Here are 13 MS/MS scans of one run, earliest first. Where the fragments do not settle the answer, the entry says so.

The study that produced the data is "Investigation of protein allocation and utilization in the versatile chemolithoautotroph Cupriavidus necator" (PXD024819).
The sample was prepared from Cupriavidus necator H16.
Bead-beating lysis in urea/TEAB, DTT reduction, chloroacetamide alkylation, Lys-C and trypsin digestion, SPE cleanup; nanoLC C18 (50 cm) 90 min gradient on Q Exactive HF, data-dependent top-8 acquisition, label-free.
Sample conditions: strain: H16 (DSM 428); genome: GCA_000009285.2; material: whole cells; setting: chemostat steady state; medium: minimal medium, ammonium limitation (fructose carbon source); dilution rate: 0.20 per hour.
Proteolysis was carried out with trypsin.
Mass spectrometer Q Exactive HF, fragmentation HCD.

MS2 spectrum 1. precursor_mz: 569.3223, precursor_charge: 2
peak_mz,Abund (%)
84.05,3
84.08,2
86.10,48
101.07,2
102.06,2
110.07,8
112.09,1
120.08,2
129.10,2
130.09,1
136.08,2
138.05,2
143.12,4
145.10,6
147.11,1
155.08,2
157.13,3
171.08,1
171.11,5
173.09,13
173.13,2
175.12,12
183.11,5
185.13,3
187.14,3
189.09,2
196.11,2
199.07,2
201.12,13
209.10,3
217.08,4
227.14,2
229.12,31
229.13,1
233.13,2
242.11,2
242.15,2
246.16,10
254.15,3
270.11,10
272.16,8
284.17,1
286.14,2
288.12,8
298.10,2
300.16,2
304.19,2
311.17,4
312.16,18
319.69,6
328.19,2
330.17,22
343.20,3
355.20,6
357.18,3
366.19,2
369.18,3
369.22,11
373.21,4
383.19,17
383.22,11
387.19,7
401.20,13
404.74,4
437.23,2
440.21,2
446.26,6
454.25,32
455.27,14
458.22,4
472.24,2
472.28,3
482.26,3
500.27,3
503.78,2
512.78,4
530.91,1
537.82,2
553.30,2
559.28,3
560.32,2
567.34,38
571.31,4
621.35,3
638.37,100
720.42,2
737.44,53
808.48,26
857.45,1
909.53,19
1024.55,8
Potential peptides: unknown

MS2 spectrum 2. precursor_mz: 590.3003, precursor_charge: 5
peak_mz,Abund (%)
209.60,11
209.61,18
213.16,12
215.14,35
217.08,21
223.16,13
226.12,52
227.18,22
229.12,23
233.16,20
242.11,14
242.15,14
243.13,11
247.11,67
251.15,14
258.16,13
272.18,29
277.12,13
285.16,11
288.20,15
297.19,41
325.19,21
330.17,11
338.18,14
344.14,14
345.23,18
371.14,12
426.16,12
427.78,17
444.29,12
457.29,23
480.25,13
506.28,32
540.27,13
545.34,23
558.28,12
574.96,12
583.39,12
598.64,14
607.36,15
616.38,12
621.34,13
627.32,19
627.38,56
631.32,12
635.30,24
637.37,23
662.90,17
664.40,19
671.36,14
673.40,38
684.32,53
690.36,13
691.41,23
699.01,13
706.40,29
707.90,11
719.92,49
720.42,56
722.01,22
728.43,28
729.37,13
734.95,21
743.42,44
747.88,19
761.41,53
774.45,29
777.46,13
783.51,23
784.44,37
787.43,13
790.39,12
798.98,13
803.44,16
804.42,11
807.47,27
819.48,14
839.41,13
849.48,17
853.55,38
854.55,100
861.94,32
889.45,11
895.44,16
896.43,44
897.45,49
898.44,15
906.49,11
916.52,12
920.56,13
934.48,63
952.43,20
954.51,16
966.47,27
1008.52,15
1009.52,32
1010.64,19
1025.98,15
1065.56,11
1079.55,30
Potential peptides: {"TLDLDLLLFGDEQHDHEHLTVPHPR": "highly likely, 90%"}
Elemental formula: C131H199N37O41; Explained intensity: 15%; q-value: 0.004; Order not shown by the fragments: T1-L2, L4-D5, G10-H18, T20-V21, P22-H23, P24-R25
What each peak is:
- b2, 215.14
- y2, 272.18
- b3, 330.17
- y4, 506.28
- b5-18, 540.27
- b5, 558.28
- y16^3, 635.30
- b6, 671.36
- y17^3, 684.32
- y6, 706.40
- y18^3, 722.01
- b7, 784.44
- y7, 819.48
- y17^2, 1025.98

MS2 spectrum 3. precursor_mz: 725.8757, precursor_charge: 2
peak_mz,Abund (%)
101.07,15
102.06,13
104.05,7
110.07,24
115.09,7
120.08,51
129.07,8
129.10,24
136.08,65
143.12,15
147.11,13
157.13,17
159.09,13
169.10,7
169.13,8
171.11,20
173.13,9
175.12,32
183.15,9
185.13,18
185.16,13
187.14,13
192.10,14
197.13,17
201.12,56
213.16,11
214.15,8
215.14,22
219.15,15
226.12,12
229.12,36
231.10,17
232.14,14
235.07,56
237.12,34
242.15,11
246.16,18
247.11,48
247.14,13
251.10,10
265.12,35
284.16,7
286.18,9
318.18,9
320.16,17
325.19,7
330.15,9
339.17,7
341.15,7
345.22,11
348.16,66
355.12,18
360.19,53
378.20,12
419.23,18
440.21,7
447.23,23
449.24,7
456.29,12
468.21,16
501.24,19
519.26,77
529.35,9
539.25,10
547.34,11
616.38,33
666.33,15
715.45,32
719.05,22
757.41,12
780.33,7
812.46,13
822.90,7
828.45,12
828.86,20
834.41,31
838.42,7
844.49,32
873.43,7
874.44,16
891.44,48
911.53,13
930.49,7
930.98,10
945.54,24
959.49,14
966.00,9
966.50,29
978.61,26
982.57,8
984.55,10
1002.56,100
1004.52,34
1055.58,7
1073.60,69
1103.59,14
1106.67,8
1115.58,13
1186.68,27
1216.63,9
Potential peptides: not identified
Some peaks fit a peptide that may have been co-isolated: YTLAGTEVSALLGR, charge 2, m/z 725.90; its peaks: y1 175.12, y2 232.14, b2 265.12, y3 345.22, b3 378.20, b4 449.24, y5 529.35, y6 616.38, y7 715.45, y8 844.49, y9 945.54, y10 1002.56, y11 1073.60, y12 1186.68

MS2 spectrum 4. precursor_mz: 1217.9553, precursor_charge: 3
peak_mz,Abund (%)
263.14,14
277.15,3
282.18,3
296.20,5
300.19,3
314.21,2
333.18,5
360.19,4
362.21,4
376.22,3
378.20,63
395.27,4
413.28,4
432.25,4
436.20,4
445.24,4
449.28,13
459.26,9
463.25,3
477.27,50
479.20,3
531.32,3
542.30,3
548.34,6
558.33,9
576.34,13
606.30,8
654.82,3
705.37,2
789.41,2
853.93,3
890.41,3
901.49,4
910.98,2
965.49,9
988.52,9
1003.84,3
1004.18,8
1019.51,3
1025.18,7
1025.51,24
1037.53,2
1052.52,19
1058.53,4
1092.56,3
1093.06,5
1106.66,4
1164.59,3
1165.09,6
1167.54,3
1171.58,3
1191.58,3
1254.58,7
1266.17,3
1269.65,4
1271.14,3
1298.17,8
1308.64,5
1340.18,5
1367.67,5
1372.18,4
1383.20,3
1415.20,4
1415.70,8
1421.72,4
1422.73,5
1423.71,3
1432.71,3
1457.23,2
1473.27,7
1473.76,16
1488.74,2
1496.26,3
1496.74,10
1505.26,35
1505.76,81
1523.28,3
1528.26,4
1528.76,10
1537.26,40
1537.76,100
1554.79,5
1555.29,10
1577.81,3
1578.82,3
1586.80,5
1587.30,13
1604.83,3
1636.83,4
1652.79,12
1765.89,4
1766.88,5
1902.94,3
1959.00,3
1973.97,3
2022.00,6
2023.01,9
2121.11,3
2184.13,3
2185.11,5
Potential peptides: no confident match

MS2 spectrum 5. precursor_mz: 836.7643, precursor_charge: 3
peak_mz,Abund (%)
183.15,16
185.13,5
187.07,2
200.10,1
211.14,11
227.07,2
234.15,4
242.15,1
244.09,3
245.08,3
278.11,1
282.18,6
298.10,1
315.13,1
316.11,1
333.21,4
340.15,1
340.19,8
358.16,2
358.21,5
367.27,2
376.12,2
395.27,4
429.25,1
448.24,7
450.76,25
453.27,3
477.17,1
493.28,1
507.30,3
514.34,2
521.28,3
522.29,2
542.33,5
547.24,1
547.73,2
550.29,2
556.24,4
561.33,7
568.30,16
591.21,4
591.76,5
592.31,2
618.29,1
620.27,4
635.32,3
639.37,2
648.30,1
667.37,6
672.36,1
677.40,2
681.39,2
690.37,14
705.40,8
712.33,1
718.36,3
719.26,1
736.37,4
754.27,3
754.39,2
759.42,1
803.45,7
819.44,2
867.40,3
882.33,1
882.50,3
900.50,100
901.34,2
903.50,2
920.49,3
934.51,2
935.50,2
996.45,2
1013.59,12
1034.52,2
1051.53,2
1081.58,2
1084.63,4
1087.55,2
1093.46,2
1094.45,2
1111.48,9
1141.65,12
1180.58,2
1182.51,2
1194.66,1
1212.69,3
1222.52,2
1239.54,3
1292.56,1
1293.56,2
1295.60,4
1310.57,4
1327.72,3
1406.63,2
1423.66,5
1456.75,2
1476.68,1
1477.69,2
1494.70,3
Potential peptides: none found

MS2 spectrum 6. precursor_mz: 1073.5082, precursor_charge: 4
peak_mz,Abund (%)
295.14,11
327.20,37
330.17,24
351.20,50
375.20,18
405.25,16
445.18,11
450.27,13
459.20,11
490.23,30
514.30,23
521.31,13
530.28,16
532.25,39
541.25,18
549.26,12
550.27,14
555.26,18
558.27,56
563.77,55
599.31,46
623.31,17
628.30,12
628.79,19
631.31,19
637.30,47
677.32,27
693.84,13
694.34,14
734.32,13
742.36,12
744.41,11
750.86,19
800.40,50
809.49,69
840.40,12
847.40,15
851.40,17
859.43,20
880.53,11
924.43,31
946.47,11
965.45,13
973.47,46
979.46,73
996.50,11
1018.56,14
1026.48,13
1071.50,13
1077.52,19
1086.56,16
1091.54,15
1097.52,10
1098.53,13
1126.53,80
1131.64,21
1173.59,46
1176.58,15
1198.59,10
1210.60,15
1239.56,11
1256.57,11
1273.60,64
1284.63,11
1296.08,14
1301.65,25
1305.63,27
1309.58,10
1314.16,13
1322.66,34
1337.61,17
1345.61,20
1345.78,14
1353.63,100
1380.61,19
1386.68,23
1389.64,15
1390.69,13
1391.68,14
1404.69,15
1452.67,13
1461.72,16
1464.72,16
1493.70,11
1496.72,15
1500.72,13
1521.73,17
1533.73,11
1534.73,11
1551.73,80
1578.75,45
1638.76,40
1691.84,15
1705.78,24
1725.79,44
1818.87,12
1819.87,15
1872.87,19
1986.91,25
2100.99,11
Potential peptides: unidentified

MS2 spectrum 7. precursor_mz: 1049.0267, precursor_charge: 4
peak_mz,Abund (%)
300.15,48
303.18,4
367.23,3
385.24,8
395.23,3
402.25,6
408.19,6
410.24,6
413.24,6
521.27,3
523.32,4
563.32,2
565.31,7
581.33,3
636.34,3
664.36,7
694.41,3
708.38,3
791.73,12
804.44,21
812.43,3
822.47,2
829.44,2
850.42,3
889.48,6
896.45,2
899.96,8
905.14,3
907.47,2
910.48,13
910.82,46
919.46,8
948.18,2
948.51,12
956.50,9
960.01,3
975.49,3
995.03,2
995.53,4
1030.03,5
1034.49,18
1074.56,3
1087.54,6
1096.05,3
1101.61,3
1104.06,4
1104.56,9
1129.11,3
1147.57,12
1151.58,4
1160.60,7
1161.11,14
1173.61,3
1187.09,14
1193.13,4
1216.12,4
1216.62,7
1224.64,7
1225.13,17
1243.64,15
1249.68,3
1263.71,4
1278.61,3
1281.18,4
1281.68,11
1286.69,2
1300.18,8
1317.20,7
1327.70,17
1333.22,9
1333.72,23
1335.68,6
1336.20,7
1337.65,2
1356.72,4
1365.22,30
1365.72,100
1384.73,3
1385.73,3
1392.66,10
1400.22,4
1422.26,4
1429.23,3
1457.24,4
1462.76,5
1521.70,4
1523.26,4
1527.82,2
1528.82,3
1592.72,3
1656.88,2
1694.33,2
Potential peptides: unassigned

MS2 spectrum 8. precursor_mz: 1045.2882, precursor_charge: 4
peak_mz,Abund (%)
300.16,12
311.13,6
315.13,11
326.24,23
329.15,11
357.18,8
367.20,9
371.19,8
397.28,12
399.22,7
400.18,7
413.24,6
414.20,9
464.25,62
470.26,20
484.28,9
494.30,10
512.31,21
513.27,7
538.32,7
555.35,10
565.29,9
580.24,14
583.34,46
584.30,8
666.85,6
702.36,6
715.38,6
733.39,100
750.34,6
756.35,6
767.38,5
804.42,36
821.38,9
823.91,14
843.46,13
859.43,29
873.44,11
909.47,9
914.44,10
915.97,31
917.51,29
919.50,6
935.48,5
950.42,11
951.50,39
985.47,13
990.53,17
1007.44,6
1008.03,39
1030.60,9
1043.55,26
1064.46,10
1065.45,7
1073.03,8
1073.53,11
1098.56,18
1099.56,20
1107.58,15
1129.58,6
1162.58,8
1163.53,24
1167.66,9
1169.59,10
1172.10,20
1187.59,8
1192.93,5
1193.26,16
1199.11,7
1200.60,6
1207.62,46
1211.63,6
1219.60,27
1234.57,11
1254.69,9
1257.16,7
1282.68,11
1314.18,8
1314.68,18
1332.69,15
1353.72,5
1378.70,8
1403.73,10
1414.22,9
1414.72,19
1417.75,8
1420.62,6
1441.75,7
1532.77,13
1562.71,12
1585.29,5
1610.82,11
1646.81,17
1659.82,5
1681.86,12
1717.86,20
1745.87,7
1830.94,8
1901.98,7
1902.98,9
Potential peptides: no confident match

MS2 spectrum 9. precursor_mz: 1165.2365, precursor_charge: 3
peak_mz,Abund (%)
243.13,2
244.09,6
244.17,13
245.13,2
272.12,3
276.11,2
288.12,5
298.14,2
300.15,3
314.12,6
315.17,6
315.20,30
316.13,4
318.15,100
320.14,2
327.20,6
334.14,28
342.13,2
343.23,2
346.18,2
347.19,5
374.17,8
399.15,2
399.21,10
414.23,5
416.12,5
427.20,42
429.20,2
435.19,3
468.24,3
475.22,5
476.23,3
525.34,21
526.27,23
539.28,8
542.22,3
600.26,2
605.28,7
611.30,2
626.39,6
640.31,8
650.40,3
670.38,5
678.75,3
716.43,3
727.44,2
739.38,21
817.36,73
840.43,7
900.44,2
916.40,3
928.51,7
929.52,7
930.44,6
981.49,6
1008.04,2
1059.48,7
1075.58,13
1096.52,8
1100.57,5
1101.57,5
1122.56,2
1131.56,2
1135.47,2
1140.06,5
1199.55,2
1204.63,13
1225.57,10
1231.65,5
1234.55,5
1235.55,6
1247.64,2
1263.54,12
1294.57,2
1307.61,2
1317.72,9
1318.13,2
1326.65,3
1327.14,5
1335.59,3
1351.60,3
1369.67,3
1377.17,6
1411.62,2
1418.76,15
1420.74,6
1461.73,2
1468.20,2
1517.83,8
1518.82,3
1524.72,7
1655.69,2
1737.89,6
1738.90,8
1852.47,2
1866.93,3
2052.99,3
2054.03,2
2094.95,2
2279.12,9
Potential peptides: no confident match

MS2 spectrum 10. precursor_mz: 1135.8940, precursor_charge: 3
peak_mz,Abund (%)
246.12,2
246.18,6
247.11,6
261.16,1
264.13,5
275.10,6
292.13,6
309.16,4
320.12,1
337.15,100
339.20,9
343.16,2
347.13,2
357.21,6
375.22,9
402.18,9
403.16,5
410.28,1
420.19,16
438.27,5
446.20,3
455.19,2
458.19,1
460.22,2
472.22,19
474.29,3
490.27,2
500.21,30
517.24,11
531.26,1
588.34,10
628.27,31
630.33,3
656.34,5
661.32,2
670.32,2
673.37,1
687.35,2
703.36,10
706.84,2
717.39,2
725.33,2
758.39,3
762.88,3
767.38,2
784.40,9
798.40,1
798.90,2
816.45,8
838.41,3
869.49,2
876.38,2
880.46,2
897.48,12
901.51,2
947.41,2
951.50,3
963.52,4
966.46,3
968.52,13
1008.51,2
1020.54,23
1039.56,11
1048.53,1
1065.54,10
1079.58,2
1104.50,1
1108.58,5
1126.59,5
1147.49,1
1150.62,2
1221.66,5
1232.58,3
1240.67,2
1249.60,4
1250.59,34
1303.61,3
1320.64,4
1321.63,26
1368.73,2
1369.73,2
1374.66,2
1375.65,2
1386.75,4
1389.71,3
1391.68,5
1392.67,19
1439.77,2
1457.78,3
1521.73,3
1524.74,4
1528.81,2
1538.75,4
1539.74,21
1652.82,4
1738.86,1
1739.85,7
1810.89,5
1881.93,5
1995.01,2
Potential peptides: no confident match

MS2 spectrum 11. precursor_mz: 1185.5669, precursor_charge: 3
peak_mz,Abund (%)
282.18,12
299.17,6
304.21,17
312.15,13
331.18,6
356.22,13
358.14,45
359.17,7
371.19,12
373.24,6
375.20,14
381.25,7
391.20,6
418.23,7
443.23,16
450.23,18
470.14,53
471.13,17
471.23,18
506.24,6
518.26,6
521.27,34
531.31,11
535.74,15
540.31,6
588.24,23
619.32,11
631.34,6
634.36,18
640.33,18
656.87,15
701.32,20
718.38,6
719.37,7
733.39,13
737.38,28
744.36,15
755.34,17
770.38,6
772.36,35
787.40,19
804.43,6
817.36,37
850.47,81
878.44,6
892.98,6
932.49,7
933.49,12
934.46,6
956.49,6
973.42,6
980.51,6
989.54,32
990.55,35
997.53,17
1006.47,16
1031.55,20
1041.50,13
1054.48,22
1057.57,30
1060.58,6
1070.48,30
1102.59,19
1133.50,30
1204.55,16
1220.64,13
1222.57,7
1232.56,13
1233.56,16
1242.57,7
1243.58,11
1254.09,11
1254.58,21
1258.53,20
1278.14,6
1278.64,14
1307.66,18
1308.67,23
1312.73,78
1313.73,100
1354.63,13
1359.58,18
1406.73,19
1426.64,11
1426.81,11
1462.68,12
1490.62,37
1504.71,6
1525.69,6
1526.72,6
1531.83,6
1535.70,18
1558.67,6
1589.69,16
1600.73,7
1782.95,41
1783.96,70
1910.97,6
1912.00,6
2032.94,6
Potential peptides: no confident match

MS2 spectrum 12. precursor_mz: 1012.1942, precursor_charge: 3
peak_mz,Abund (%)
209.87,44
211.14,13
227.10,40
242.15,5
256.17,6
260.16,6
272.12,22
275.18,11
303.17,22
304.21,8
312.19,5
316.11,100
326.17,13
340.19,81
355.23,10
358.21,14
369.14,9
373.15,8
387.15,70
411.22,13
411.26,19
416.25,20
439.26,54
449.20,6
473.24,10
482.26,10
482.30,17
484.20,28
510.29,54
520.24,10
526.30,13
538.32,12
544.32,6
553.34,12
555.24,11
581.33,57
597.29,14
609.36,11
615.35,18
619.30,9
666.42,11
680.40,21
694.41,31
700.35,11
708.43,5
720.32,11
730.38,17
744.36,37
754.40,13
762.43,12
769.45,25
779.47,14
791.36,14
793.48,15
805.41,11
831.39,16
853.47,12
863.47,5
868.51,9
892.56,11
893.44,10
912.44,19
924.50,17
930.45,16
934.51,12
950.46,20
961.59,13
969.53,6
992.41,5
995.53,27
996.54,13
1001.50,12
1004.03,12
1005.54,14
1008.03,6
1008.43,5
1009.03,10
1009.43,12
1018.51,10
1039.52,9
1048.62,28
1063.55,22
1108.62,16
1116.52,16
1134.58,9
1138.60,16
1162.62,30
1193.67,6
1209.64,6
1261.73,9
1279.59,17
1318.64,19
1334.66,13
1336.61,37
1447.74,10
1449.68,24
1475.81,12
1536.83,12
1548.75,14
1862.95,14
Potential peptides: no confident match

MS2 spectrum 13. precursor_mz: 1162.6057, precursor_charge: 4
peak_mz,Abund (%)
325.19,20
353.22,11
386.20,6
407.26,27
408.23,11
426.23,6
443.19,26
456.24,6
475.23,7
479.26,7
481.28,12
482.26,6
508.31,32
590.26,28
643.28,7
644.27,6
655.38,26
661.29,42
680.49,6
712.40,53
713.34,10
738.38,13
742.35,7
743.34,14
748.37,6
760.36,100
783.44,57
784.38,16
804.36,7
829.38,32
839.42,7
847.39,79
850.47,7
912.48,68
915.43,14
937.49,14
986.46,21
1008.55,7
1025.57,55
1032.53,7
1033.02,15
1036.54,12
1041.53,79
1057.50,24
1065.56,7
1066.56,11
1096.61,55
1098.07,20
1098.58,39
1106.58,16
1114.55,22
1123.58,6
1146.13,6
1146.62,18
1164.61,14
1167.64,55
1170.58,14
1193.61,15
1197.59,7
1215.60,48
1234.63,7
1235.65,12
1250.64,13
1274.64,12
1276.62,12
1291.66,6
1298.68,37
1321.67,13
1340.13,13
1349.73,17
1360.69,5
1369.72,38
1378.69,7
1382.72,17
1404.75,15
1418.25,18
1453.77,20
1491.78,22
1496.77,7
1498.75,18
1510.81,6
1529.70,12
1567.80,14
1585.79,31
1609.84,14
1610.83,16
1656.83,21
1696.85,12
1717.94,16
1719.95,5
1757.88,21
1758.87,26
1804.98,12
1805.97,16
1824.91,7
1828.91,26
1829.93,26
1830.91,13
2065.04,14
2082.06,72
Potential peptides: not identified